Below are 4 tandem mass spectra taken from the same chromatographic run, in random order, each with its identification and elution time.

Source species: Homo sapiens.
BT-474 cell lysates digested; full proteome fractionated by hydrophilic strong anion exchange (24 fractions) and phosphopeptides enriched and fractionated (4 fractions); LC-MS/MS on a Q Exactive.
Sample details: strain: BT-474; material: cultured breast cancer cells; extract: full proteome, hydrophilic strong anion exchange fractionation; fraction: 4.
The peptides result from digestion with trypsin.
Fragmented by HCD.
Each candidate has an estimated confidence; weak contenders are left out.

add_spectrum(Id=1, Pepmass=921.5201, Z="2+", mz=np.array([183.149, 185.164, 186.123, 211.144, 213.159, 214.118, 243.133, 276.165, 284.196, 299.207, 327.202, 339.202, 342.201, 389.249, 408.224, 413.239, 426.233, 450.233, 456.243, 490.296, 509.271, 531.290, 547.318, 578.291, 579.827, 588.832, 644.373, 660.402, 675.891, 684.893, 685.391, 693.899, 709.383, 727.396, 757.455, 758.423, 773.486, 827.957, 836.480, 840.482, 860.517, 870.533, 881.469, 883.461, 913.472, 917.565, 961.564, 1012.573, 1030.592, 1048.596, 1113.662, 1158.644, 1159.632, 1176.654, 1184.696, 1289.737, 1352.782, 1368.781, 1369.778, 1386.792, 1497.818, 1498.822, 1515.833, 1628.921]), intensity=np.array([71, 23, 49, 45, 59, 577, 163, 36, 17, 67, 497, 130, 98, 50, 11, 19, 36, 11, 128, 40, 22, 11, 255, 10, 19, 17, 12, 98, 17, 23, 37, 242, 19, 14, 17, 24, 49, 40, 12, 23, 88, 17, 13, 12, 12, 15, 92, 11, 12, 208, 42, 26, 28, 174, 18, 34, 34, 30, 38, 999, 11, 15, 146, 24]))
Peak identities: 276.17 [y2 +TR]; 389.25 [y3 +L]; 490.30 [y4 +T]; 547.32 [y5 +G]; 660.40 [y6 +I]; 773.49 [y7 +L]; 860.52 [y8 +S]; 961.56 [y9 +T]; 1048.60 [y10 +S]; 1176.65 [y11 +Q]; 588.83 [y11^2]; 1289.74 [y12 +I]; 1386.79 [y13 +P]; 693.90 [y13^2]; 1515.83 [y14 +E]; 758.42 [y14^2]; 1628.92 [y15 +L]; 214.12 [b2 +[Carbamyl]-AV]; 327.20 [b3 +L]; 456.24 [b4 +E]; 881.47 [b8]; 1030.59 [y10-18]; 1158.64 [y11-18]; 1159.63 [y11-17]; 579.83 [y11-18^2]; 1368.78 [y13-18]; 684.89 [y13-18^2]; 685.39 [y13-17^2]; 1497.82 [y14-18]; 186.12 [a2]; 299.21 [a3]; 183.15 [internal PI-28]; 185.16 [internal VL-28]; 211.14 [internal PI]; 213.16 [internal VL]; 243.13 [internal LE]; 284.20 [internal LIG]; 339.20 [internal PIQ]; 342.20 [internal VLE]; 426.23 [internal PIQS]; 1369.78 [y13-18 iso1]; 1498.82 [y14-18 iso1]
Proposed sequence: [Carbamyl]-AVLEPIQSTSLIGTLTR (99%)
RT: 79.1 min

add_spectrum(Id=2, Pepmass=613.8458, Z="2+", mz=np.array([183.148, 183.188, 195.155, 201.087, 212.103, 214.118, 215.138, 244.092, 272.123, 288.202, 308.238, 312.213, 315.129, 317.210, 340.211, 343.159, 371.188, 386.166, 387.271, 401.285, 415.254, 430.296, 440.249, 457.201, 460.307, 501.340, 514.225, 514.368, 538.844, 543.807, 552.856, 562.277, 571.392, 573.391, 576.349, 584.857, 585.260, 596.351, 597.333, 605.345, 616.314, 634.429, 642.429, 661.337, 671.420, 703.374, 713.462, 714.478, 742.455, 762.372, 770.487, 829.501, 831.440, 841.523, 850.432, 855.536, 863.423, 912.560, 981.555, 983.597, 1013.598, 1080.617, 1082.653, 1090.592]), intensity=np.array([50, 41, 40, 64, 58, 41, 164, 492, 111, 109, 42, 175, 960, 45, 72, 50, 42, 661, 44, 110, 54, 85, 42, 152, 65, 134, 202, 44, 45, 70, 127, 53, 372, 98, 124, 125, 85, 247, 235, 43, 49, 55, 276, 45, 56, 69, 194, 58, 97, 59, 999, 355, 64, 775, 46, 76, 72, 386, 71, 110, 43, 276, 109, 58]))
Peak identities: 288.20 [y2 +LR]; 401.29 [y3 +L]; 514.37 [y4 +I]; 571.39 [y5 +G]; 642.43 [y6 +A]; 713.46 [y7 +A]; 770.49 [y8 +G]; 841.52 [y9 +A]; 912.56 [y10 +A]; 983.60 [y11 +A]; 244.09 [b2 +[Carbamyl]-AE]; 315.13 [b3 +A]; 386.17 [b4 +A]; 457.20 [b5 +A]; 514.23 [b6 +G]; 585.26 [b7 +A]; 201.09 [internal EA]; 214.12 [internal AAA]; 272.12 [internal EAA]; 343.16 [internal EAAA]
Proposed sequence: [Carbamyl]-AEAAAGAAGILLR (99%)
RT: 64.6 min

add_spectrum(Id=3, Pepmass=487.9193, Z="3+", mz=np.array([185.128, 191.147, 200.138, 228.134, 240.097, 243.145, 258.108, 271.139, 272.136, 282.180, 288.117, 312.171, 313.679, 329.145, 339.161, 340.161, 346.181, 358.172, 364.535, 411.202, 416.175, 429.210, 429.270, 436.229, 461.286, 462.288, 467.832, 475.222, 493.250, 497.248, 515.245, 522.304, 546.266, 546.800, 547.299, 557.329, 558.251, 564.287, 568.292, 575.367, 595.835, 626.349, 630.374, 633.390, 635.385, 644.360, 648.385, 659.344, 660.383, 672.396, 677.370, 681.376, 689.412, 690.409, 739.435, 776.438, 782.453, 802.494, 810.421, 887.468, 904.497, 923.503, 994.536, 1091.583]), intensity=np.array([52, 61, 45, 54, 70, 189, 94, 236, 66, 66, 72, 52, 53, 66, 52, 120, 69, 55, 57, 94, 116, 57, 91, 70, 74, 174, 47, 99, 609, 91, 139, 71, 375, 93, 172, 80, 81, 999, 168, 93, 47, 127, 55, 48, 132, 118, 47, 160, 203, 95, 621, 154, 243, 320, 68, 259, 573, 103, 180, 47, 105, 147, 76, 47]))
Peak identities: 436.23 [y3 +FNR]; 493.25 [y4 +G]; 564.29 [y5 +A]; 677.37 [y6 +I]; 776.44 [y7 +V]; 904.50 [y8 +Q]; 271.14 [b3 +[Carbamyl]-GAV]; 358.17 [b4 +S]; 429.21 [b5 +A]; 558.25 [b6 +E]; 272.14 [y2-17]; 887.47 [y8-17]; 340.16 [b4-18]; 411.20 [b5-18]; 243.15 [a3]; 185.13 [internal IA]; 200.14 [internal QV-28]; 228.13 [internal QV]; 240.10 [internal EQ-18]; 258.11 [internal EQ]; 288.12 [internal SAE]; 329.15 [internal AEQ]; 416.18 [internal SAEQ]
Proposed sequence: [Carbamyl]-GAVSAEQVIAGFNR (99%)
RT: 64.9 min

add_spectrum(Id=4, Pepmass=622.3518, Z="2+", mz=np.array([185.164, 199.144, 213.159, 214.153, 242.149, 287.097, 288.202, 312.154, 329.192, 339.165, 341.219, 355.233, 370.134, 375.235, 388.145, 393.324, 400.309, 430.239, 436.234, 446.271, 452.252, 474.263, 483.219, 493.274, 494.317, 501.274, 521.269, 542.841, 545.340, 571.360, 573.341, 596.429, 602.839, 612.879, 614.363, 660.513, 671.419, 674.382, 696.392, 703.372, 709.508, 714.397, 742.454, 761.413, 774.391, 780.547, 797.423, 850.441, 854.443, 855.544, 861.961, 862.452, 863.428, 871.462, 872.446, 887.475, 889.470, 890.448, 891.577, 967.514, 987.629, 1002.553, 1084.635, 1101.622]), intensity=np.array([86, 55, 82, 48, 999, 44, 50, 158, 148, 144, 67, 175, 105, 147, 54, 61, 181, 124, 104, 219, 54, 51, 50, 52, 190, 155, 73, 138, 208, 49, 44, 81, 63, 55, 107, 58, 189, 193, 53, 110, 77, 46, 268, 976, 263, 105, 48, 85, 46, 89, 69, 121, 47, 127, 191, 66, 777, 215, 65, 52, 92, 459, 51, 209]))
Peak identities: 288.20 [y2 +LR]; 375.24 [y3 +S]; 446.27 [y4 +A]; 545.34 [y5 +V]; 674.38 [y6 +E]; 761.41 [y7 +S]; 889.47 [y8 +Q]; 1002.55 [y9 +L]; 1101.62 [y10 +V]; 242.15 [b2 +[Carbamyl]-VV]; 355.23 [b3 +L]; 871.46 [y8-18]; 872.45 [y8-17]; 436.23 [y8-18^2]; 214.15 [a2]; 185.16 [internal VL-28]; 213.16 [internal VL]; 341.22 [internal VLQ]
Proposed sequence: [Carbamyl]-VVLQSEVASLR (99%)
RT: 63.3 min